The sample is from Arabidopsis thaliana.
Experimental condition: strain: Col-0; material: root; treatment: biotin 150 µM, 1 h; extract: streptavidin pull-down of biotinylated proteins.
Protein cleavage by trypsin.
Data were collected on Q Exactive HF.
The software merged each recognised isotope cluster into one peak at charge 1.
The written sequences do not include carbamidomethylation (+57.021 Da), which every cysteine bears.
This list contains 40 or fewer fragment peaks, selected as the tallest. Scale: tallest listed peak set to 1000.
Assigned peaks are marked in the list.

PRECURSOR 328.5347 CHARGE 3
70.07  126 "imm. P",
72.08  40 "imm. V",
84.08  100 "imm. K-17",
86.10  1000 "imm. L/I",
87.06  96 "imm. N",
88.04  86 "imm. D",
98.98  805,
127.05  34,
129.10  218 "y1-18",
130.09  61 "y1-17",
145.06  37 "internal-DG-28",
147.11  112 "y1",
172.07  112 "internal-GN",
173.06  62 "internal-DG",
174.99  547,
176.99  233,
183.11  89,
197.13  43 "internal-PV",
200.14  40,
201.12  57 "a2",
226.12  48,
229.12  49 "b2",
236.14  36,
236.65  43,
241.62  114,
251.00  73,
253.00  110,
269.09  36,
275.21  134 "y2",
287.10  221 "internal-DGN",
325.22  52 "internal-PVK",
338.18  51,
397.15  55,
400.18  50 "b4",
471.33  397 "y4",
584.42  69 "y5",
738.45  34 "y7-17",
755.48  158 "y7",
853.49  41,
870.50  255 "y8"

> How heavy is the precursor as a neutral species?
982.582 Da, the result of (m/z minus 1.00728) times 3.

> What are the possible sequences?
LDGNLPVKK
Estimated probability: 99%
Other contenders: nothing close

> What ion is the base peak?
m/z 86.10 is due to imm. L/I, that is, the immonium ion of leucine or isoleucine.